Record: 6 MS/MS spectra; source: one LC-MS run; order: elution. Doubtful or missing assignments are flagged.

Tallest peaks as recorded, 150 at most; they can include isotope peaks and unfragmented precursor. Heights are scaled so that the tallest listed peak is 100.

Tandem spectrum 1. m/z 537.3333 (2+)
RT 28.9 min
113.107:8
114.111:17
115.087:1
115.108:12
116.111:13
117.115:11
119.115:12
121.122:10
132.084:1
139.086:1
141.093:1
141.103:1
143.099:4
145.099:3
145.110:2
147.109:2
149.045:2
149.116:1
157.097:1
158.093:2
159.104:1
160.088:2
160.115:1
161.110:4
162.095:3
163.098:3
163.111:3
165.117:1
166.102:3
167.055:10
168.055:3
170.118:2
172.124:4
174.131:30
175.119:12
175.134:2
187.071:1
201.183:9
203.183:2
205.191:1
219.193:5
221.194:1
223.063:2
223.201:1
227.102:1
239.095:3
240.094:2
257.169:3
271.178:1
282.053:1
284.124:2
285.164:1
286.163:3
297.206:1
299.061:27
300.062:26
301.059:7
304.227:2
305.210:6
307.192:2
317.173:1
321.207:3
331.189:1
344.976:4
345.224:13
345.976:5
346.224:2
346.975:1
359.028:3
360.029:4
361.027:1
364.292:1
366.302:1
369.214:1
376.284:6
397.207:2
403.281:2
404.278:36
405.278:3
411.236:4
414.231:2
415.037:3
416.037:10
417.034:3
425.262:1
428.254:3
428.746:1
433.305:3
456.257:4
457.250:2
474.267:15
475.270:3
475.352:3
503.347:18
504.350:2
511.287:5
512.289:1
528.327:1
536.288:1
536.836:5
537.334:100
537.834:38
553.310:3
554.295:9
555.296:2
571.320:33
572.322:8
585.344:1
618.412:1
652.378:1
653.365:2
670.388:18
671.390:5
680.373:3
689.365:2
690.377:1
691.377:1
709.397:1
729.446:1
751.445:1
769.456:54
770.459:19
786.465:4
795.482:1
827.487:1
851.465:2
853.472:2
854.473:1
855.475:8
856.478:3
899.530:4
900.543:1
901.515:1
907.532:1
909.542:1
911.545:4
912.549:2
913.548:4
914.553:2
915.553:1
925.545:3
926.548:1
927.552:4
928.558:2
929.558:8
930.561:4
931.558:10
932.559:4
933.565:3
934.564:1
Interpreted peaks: no ion series assigned
Top hit: no confident match
Precursor neutral mass: 1072.652 Da

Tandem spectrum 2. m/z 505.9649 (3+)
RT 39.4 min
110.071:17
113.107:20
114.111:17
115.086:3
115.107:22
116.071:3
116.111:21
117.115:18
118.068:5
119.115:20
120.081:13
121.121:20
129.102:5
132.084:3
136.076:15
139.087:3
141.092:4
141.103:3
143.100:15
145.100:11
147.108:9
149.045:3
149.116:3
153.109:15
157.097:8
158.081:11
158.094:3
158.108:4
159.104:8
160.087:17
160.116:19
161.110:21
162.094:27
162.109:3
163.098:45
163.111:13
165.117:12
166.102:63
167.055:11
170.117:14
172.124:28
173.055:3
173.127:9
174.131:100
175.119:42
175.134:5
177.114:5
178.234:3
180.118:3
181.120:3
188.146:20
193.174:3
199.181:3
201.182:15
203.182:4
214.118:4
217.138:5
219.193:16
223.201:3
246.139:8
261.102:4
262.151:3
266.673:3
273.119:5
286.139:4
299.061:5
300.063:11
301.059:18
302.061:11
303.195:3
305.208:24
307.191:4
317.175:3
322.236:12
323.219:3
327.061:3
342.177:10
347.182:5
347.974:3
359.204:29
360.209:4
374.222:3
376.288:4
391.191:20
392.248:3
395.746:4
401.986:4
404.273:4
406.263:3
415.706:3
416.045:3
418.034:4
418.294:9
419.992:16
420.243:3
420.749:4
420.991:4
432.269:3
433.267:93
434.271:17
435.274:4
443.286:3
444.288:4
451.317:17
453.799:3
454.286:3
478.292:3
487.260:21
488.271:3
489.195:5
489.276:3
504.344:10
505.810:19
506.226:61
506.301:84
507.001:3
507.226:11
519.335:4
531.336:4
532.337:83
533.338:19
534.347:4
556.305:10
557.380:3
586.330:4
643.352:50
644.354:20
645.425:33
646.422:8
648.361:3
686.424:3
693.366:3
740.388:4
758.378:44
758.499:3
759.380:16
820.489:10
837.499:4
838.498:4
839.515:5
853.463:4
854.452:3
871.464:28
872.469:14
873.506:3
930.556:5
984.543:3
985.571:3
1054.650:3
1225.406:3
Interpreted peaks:
m/z 175.119: y(1) +R
m/z 262.151: y(2) +S
m/z 359.204: y(3) +P
m/z 487.260: y(4) +Q
m/z 586.330: y(5) +V
m/z 643.352: y(6) +G
m/z 758.378: y(7) +N[Deamidated]
m/z 871.464: y(8) +L
m/z 984.543: y(9) +L
m/z 433.267: b(1) +[iTRAQ8plex]-Q
m/z 532.337: b(2) +V
m/z 645.425: b(3) +L
m/z 758.499: b(4) +L
m/z 930.556: b(6) +N[Deamidated]G
m/z 158.094: y(1)-17
m/z 342.177: y(3)-17
m/z 853.463: y(8)-18
m/z 504.344: a(2)
m/z 286.139: int LN[Deamidated]G
m/z 113.107: reporter ion
m/z 114.111: reporter ion
m/z 115.107: reporter ion
m/z 116.111: reporter ion
m/z 117.115: reporter ion
m/z 119.115: reporter ion
m/z 121.121: reporter ion
m/z 360.209: y(3) isotope
m/z 434.271: b(1) isotope
m/z 435.274: b(1) 2nd isotope
m/z 533.338: b(2) isotope
m/z 644.354: y(6) isotope
m/z 759.380: y(7) isotope
m/z 872.469: y(8) isotope
Top hit: [iTRAQ8plex]-QVLLN[Deamidated]GVQPSR
Estimated probability: 99%
Close rivals: n/a
Monoisotopic mass: 1514.8723 Da; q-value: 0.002; Protein: Complement C3 (C3, Q2UVX4); Residues: 304-314; Species: Bos taurus; Precursor neutral mass: 1514.873 Da

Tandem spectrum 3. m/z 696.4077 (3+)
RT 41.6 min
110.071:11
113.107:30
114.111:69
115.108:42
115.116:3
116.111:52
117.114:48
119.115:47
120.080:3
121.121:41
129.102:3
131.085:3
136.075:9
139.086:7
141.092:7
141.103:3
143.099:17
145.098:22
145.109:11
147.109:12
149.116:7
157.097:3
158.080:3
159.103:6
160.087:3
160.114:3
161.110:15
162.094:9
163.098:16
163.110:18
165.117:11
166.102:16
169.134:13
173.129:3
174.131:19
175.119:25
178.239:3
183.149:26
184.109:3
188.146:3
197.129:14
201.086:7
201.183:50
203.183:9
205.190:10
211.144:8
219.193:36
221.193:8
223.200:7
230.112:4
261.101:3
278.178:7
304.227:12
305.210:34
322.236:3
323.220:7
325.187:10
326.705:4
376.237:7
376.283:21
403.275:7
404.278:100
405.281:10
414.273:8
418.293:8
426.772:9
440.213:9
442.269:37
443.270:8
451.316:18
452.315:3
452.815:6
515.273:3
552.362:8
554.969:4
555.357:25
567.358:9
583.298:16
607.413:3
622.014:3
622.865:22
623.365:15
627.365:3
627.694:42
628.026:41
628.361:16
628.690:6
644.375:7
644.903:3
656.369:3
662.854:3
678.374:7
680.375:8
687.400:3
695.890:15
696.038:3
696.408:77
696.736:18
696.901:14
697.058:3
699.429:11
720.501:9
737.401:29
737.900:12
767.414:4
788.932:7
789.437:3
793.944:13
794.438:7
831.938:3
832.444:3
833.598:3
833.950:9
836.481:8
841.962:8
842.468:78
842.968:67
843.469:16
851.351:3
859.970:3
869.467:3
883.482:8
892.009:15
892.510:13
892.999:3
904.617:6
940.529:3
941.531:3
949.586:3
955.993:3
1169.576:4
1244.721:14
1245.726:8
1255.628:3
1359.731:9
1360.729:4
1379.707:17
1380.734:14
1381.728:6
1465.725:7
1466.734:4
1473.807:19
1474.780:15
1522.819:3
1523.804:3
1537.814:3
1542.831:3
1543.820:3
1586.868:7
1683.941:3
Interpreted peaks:
m/z 175.119: y(1) +R
m/z 607.413: y(2) +K[iTRAQ8plex]
m/z 720.501: y(3) +L
m/z 833.598: y(4) +I
m/z 904.617: y(5) +A
m/z 452.815: y(5)^2
m/z 1244.721: y(9)
m/z 622.865: y(9)^2
m/z 1359.731: y(10) +D
m/z 680.375: y(10)^2
m/z 1473.807: y(11) +N
m/z 737.401: y(11)^2
m/z 1586.868: y(12) +I
m/z 793.944: y(12)^2
m/z 1683.941: y(13) +P
m/z 842.468: y(13)^2
m/z 404.278: b(1) +[iTRAQ8plex]-V
m/z 833.950: y(13)-17^2
m/z 883.482: b(6)-17
m/z 376.283: a(1)
m/z 696.408: precursor^3
m/z 325.187: int PIN
m/z 440.213: int PIND
m/z 305.210: cleaved tag
m/z 113.107: reporter ion
m/z 114.111: reporter ion
m/z 115.108: reporter ion
m/z 115.116: reporter ion
m/z 116.111: reporter ion
m/z 117.114: reporter ion
m/z 119.115: reporter ion
m/z 121.121: reporter ion
m/z 405.281: b(1) isotope
m/z 623.365: y(9)^2 isotope
m/z 696.736: precursor^3 isotope
m/z 737.900: y(11)^2 isotope
m/z 842.968: y(13)^2 isotope
m/z 843.469: y(13)^2 2nd isotope
m/z 1245.726: y(9) isotope
m/z 1360.729: y(10) isotope
Top hit: [iTRAQ8plex]-VPINDGN[Ammonia-loss]GEAILK[iTRAQ8plex]R
Estimated probability: 55%
Close rivals: n/a
Precursor neutral mass: 2086.201 Da

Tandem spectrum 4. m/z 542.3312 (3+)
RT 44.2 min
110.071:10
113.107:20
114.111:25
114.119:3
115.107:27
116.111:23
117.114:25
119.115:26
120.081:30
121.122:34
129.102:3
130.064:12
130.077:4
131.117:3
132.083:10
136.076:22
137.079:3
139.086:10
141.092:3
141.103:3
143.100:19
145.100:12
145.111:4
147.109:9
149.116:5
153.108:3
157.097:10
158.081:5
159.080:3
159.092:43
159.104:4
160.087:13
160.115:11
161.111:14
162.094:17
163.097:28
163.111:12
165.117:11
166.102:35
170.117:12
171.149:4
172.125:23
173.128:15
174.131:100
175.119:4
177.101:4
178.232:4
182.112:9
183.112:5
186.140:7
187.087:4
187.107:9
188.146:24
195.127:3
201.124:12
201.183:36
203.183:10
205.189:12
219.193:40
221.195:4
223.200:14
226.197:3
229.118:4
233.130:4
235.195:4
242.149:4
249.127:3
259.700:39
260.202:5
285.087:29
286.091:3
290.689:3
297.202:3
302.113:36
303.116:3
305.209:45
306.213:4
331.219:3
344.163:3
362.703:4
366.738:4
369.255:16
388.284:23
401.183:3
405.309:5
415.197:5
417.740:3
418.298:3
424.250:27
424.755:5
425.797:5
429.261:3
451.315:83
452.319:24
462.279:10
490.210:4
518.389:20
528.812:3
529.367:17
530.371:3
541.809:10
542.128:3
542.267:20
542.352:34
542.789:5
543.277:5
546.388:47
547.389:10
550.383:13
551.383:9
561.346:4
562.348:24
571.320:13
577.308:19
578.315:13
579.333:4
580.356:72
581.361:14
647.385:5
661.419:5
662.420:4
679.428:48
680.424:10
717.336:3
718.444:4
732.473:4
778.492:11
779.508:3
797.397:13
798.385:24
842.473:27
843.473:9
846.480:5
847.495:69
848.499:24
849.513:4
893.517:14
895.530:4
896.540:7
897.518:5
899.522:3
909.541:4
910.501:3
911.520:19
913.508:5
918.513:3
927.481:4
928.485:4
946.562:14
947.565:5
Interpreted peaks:
m/z 451.315: y(1) +K[iTRAQ8plex]
m/z 580.356: y(2) +E
m/z 679.428: y(3) +V
m/z 778.492: y(4) +V
m/z 893.517: y(5) +D
m/z 546.388: b(2) +K[iTRAQ8plex]I
m/z 732.473: b(3) +W
m/z 366.738: b(3)^2
m/z 847.495: b(4) +D
m/z 424.250: b(4)^2
m/z 946.562: b(5) +V
m/z 562.348: y(2)-18
m/z 661.419: y(3)-18
m/z 529.367: b(2)-17
m/z 579.333: b(7)-17^2
m/z 405.309: a(1)
m/z 518.389: a(2)
m/z 415.197: int IWD
m/z 159.092: W immonium
m/z 305.209: cleaved tag
m/z 113.107: reporter ion
m/z 114.111: reporter ion
m/z 114.119: reporter ion
m/z 115.107: reporter ion
m/z 116.111: reporter ion
m/z 117.114: reporter ion
m/z 119.115: reporter ion
m/z 121.122: reporter ion
m/z 306.213: cleaved tag isotope
m/z 424.755: b(4)^2 isotope
m/z 452.319: y(1) isotope
m/z 530.371: b(2)-17 isotope
m/z 547.389: b(2) isotope
m/z 581.361: y(2) isotope
m/z 662.420: y(3)-18 isotope
m/z 848.499: b(4) isotope
m/z 947.565: b(5) isotope
Top hit: K[iTRAQ8plex]IWDVVEK[iTRAQ8plex]
Estimated probability: 80%
Close rivals: [iTRAQ8plex]-KIWDVVEK[iTRAQ8plex] (5%)
Protein: Complement C3 (C3, Q2UVX4); Residues: 613-620; Species: Bos taurus; Precursor neutral mass: 1623.972 Da

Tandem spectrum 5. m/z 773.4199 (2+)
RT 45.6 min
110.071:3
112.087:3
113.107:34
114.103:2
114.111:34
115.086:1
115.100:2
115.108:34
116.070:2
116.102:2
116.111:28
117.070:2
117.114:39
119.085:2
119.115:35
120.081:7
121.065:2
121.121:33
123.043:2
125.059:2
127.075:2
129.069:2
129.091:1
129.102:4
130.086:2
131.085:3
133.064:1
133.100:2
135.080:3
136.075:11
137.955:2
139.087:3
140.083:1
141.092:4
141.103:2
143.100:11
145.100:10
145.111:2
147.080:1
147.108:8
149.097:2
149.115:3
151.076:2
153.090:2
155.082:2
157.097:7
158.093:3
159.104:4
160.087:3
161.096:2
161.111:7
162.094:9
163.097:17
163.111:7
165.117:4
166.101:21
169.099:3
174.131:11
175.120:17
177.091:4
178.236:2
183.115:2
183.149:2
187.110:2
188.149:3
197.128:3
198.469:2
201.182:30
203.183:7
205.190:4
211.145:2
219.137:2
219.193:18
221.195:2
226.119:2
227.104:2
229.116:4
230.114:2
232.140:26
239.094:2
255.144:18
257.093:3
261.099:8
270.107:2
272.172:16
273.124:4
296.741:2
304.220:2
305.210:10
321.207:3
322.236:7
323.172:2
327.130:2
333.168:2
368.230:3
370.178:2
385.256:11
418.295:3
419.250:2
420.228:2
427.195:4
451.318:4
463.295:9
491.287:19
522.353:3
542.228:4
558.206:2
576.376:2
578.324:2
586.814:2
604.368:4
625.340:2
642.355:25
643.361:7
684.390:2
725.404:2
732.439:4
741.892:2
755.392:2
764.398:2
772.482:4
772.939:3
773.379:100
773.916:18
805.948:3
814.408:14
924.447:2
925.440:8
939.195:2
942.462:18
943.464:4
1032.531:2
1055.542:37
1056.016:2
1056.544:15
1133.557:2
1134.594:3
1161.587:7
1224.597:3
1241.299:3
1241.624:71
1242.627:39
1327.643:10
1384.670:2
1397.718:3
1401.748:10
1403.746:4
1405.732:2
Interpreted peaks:
m/z 175.120: y(1) +R
m/z 272.172: y(2) +P
m/z 385.256: y(3) +L
m/z 642.355: y(5) +QE
m/z 814.408: y(7) +GN[Deamidated]
m/z 942.462: y(8) +Q
m/z 1055.542: y(9) +L
m/z 491.287: b(1) +[iTRAQ8plex]-W
m/z 604.368: b(2) +L
m/z 732.439: b(3) +Q
m/z 1032.531: b(6) +GN[Deamidated]Q
m/z 1161.587: b(7) +E
m/z 158.093: y(1)-17
m/z 255.144: y(2)-17
m/z 368.230: y(3)-17
m/z 625.340: y(5)-17
m/z 924.447: y(8)-18
m/z 925.440: y(8)-17
m/z 463.295: a(1)
m/z 576.376: a(2)
m/z 112.087: R-17 immonium
m/z 305.210: cleaved tag
m/z 113.107: reporter ion
m/z 114.103: reporter ion
m/z 114.111: reporter ion
m/z 115.108: reporter ion
m/z 116.102: reporter ion
m/z 116.111: reporter ion
m/z 117.114: reporter ion
m/z 119.115: reporter ion
m/z 121.121: reporter ion
m/z 643.361: y(5) isotope
m/z 943.464: y(8) isotope
m/z 1056.544: y(9) isotope
Top hit: [iTRAQ8plex]-WLQGN[Deamidated]QELPR
Estimated probability: 95%
Close rivals: n/a
Monoisotopic mass: 1544.8254 Da; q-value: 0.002; Precursor neutral mass: 1544.825 Da

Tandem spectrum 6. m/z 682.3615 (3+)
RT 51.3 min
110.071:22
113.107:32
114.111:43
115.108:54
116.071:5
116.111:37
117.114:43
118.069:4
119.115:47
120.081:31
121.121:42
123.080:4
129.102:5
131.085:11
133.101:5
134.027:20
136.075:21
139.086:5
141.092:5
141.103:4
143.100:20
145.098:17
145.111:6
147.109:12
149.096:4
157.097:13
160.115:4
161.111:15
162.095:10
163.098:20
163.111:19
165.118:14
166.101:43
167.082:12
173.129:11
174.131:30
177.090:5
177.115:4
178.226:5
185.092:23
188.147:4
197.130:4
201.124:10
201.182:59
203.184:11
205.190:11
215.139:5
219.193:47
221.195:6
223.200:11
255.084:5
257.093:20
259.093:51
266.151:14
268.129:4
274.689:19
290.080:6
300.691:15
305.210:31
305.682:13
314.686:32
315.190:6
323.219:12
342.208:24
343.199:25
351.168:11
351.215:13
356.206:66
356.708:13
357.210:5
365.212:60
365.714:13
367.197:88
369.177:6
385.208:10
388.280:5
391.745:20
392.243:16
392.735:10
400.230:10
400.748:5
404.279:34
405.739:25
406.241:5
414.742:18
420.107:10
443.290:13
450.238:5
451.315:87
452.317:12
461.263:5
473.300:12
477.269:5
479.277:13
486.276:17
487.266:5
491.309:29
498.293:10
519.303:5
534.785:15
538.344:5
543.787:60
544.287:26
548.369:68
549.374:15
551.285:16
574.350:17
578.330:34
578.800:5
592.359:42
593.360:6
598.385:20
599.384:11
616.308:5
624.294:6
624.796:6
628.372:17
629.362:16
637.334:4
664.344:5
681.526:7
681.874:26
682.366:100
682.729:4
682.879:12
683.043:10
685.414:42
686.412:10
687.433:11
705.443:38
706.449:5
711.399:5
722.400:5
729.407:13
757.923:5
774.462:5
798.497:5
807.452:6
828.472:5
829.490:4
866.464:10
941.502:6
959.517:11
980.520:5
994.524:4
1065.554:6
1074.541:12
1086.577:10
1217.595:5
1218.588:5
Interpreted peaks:
m/z 451.315: y(1) +K[+304.2054]
m/z 598.385: y(2) +F
m/z 685.414: y(3) +S
m/z 798.497: y(4) +L
m/z 959.517: y(5) +C[+58.0055]
m/z 1074.541: y(6) +D
m/z 1217.595: y(7) +E[+14.0157]
m/z 404.279: b(1) +[+304.2054]-V
m/z 491.309: b(2) +S
m/z 628.372: b(3) +H
m/z 314.686: b(3)^2
m/z 729.407: b(4) +T
m/z 365.212: b(4)^2
m/z 828.472: b(5) +V
m/z 414.742: b(5)^2
m/z 486.276: b(6)^2 +E[+14.0157]
m/z 1086.577: b(7) +D
m/z 543.787: b(7)^2
m/z 624.294: b(8)^2 +C[+58.0055]
m/z 941.502: y(5)-18
m/z 473.300: b(2)-18
m/z 305.682: b(3)-18^2
m/z 711.399: b(4)-18
m/z 356.206: b(4)-18^2
m/z 405.739: b(5)-18^2
m/z 477.269: b(6)-18^2
m/z 534.785: b(7)-18^2
m/z 682.366: precursor^3
m/z 420.107: int E[+14.0157]DC[+58.0055]
m/z 110.071: H immonium
m/z 305.210: cleaved tag
m/z 113.107: reporter ion
m/z 114.111: reporter ion
m/z 115.108: reporter ion
m/z 116.111: reporter ion
m/z 117.114: reporter ion
m/z 119.115: reporter ion
m/z 121.121: reporter ion
m/z 315.190: b(3)^2 isotope
m/z 356.708: b(4)-18^2 isotope
m/z 357.210: b(4)-18^2 2nd isotope
m/z 365.714: b(4)^2 isotope
m/z 406.241: b(5)-18^2 isotope
m/z 452.317: y(1) isotope
m/z 544.287: b(7)^2 isotope
m/z 599.384: y(2) isotope
m/z 624.796: b(8)^2 isotope
m/z 686.412: y(3) isotope
Top hit: [+304.2054]-VSHTVE[+14.0157]DC[+58.0055]LSFK[+304.2054]
Estimated probability: 40%
Close rivals: n/a
Precursor neutral mass: 2044.063 Da

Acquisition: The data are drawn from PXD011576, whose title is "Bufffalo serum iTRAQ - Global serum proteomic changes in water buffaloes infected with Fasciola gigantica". Material from Bos taurus was analysed. Sample conditions: material: serum; extract: abundant protein depletion (ProteoMiner), tryptic peptides. Digestion was done with trypsin. Data were collected with HCD fragmentation on LTQ Orbitrap.